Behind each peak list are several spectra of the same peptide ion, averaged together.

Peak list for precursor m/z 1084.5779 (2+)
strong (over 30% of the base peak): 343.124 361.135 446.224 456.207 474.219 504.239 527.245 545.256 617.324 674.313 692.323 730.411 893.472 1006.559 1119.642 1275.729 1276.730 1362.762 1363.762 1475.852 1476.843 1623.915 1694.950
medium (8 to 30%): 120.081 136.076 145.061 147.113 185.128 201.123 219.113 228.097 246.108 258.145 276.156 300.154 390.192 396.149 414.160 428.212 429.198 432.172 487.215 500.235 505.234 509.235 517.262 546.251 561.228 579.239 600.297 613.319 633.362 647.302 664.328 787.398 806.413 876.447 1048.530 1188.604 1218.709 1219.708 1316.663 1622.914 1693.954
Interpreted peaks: Imm-F = 120.081, Imm-Y = 136.076, b2+ = 145.061, y1+ = 147.113, int(IA) = 185.128, int(LS) = 201.123, int(AF) = 219.113, b3-H2O+ = 228.097, b3+ = 246.108, y2-H2O+ = 258.145, y2+ = 276.156, int(DIA) = 300.154, b4-H2O+ = 343.124, b4+ = 361.135, y3+ = 390.192, a5+ = 446.224, b5-H2O+ = 456.207, b5+ = 474.219, y4-H2O+ = 487.215, y4+ = 505.234, a6+ = 517.262, b6-H2O+ = 527.245, b6+ = 545.256, b6+ M+1 = 546.251, y5-H2O+ = 600.297, a7+ = 664.328, b7-H2O+ = 674.313, b7+ = 692.323, y13-NH3++ = 730.411, b8-H2O+ = 787.398, y7-H2O+ = 876.447, b11+ = 1048.530, y10+ = 1219.708, y11+ = 1276.730, y12+ = 1363.762, y13+ = 1476.843, y14+ = 1623.915, y15+ = 1694.950
Top candidate: SGTDIAFLSGVLLYLLN[Deamidated]NEK
Estimated confidence: 90%
Runners-up: SGTDIAFLSGVLLYLLNN[Deamidated]EK (10%)
Modified residues: deamidation on N17
Monoisotopic mass: 2167.1413 Da
Bonds covered: 14 of 19
Organism: Escherichia coli
Residues whose order the peaks leave open: S1-G2, L12-L16

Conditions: Species of origin: Escherichia coli. Fragmentation method: HCD.